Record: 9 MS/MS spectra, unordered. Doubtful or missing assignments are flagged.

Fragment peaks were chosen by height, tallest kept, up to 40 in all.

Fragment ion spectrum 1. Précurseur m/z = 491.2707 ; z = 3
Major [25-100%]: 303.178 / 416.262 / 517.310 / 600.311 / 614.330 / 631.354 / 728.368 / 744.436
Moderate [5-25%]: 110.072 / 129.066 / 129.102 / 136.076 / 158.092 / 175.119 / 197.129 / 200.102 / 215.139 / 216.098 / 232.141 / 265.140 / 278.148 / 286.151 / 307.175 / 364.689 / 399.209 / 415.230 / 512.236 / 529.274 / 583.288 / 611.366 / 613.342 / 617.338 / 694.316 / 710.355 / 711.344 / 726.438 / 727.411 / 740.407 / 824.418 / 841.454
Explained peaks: int. AG (129.066), y1-NH3+ (158.092), y1+ (175.119), int. TL-H2O (197.129), int. AQ (200.102), int. TL (215.139), int. TN (216.098), y2+ (232.141), b5++ (265.140), y3-NH3+ (286.151), y3+ (303.178), y6-H2O++ (307.175), b7++ (364.689), b4+ (415.230), y4+ (416.262), y5+ (517.310), b5+ (529.274), b6-NH3+ (583.288), b6+ (600.311), y6-H2O+ (613.342), y6-NH3+ (614.330), y6+ (631.354), b7-H2O+ (710.355), b7-NH3+ (711.344), y7-NH3+ (727.411), b7+ (728.368), y7+ (744.436), b8+ (841.454)
Plausible peptides:
* KTNANAQINTLAGR	99%
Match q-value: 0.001; Termini: one end was not made by the enzyme; Residues the ladder does not order: K1-A4

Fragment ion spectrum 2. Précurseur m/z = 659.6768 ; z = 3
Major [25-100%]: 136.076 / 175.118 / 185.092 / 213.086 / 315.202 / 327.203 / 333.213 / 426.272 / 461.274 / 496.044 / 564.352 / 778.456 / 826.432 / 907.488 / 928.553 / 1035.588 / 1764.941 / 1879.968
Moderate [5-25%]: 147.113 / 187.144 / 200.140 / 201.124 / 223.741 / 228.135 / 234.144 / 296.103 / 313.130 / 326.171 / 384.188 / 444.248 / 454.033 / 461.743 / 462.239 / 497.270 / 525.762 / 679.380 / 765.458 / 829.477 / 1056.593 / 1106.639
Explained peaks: imm(Y) (136.076), y1+ (175.118), a2+ (185.092), int. AK (200.140), b2+ (213.086), b3+ (326.171), y4+ (564.352), y5+ (679.380), y6+ (778.456), y14++ (826.432), y7+ (907.488), y8+ (1035.588), y9+ (1106.639), y15+ (1764.941), y16+ (1879.968)
Plausible peptides:
* PDLTDSELAKEVDYLIR	99%
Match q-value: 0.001; Termini: one end was not made by the enzyme; Residues the ladder does not order: T4-L8, Y14-I16

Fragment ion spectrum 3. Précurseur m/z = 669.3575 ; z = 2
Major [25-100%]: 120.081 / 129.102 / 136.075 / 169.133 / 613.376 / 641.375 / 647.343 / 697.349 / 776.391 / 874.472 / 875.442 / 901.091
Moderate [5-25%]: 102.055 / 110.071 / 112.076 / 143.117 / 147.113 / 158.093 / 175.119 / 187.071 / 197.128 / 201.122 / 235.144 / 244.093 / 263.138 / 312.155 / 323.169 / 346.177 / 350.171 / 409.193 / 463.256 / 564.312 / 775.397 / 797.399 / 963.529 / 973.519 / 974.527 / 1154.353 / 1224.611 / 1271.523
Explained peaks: imm(Y) (136.075), y1-NH3+ (158.093), y1+ (175.119), b2+ (201.122), b3-H2O+ (346.177), int. SYV (350.171), b4+ (463.256), y7+ (647.343), y8+ (776.391), y9+ (875.442), y10+ (974.527), y12+ (1224.611)
Plausible peptides:
* ISYVVQ(+0.98)GTGISGR	98%
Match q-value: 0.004; Residues the ladder does not order: G7-G12

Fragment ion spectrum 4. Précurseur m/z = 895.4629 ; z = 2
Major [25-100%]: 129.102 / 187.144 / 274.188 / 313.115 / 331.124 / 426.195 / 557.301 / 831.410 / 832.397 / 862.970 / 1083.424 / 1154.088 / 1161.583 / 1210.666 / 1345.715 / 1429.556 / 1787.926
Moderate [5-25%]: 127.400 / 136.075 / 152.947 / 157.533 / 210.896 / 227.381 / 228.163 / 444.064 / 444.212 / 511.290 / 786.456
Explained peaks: y2+ (274.188), b3-H2O+ (313.115), b3+ (331.124), b4-H2O+ (426.195), b4+ (444.212), y5+ (557.301), y7+ (786.456), y10+ (1161.583), y12+ (1345.715)
Plausible peptides:
* DNTIAIM(+15.99)LDTKGPEVR at M+1	90%
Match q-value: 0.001; Residues the ladder does not order: D1-T3, A5-I6, M7-D9, T10-K11, G12-E14, V15-R16

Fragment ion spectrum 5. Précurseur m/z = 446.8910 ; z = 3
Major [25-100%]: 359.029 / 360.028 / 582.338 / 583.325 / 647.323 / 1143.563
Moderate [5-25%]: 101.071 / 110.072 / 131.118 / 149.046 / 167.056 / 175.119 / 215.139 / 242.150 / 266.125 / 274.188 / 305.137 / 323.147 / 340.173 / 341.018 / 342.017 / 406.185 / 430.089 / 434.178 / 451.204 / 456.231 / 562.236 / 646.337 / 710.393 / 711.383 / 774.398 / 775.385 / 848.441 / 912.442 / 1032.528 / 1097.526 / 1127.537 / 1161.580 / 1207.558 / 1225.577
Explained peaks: imm(Q) (101.071), imm(H) (110.072), y1+ (175.119), b2+ (242.150), y2+ (274.188), y7++ (456.231), y5-CH4SO+ (582.338), y5+ (646.337), y6-CH4SO+ (710.393), y6+ (774.398), y9+ (1097.526), y10-CH4SO+ (1161.580), y10+ (1225.577)
Plausible peptides:
* LQGQ(+0.98)HQPM(+15.99)QVR	45%
* LQGQHQPM(+15.99)Q(+0.98)VR	35%
* LQGQHQ(+0.98)PM(+15.99)QVR	15%
These differ only in where the modification sits.

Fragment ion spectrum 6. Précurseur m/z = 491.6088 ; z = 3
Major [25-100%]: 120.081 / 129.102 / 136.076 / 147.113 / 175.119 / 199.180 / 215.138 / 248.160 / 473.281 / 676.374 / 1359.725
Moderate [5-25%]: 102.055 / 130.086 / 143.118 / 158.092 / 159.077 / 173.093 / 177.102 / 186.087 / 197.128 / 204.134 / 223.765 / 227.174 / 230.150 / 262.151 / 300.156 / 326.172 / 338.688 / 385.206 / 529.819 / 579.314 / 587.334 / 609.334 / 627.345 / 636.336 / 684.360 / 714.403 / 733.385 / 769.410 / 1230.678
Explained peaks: y1-H2O+ (129.102), y1-NH3+ (130.086), imm(Y) (136.076), y1+ (147.113), y2-H2O+ (230.150), y2+ (248.160), b2+ (300.156), y6++ (338.688), y8++ (473.281), y9++ (529.819), y5+ (579.314), y10++ (587.334), y6+ (676.374), b5+ (684.360), y11+ (1359.725)
Plausible peptides:
* LE(+57.02)DLRIPPAYTK	55%
* (+57.02)-LEDLRIPPAYTK	20%
* none of these	25%
These differ only in where the modification sits.

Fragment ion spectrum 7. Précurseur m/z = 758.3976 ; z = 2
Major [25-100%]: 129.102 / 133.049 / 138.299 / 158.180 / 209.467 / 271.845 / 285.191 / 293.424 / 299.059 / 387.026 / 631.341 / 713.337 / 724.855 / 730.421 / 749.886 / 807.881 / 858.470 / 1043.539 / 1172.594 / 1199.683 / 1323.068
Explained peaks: y6+ (631.341), y7+ (730.421), prec-NH3++ (749.886), y8+ (858.470), y10+ (1043.539), y11+ (1172.594)
Plausible peptides:
* KTNENAQVNTLAGR	90%
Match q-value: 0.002; Termini: one end was not made by the enzyme; Residues the ladder does not order: K1-N3, N5-A6, N9-R14

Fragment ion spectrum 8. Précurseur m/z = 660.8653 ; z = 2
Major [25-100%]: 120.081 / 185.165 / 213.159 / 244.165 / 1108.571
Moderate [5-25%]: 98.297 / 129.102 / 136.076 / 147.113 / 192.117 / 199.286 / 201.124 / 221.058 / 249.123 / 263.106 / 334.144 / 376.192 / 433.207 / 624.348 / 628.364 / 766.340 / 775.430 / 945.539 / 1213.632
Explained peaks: imm(F) (120.081), y1-H2O+ (129.102), y1+ (147.113), a2+ (185.165), b2+ (213.159), int. M(+31.99)G (221.058), y2+ (244.165), int. VM(+31.99) (263.106), int. M(+31.99)GL (334.144), b3+ (376.192), b4+ (433.207), y6+ (628.364), y7+ (775.430), y9+ (945.539), y10+ (1108.571)
Plausible peptides:
* IVM(+31.99)GLFGEVVPK	90%
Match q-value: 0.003; Residues the ladder does not order: I1-V2, G7-V10

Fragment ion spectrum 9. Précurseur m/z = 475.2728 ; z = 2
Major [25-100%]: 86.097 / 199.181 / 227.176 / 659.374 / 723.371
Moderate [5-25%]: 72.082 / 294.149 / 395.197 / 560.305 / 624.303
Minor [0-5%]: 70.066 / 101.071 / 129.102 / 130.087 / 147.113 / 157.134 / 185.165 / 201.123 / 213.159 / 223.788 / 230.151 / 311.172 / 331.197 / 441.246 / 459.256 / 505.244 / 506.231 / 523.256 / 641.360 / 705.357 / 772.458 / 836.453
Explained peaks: imm(V) (72.082), imm(L/I) (86.097), imm(Q) (101.071), y1-H2O+ (129.102), y1-NH3+ (130.087), y1+ (147.113), int. IV-CO (185.165), a2+ (199.181), int. VT (201.123), int. IV (213.159), b2+ (227.176), y2-CH4SO+ (230.151), y2+ (294.149), y3-CH4SO+ (331.197), y3+ (395.197), y4-CH4SO+ (459.256), y4-H2O+ (505.244), y4-NH3+ (506.231), y4+ (523.256), y5-CH4SO+ (560.305), y5+ (624.303), y6-CH4SO+ (659.374), y6-H2O+ (705.357), y6+ (723.371), y7-CH4SO+ (772.458), y7+ (836.453)
Plausible peptides:
* LIVTQTM(+15.99)K	99%
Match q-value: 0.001; Termini: one end was not made by the enzyme; Residues the ladder does not order: none

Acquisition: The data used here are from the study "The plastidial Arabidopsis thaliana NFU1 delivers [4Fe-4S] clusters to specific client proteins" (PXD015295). Species sampled: Arabidopsis thaliana. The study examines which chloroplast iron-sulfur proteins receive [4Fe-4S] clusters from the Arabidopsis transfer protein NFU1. Proteolysis: trypsin. The peptides were measured on Q Exactive. These are deconvoluted peaks, so an ion of higher charge, the precursor included, can appear at its 1+ m/z.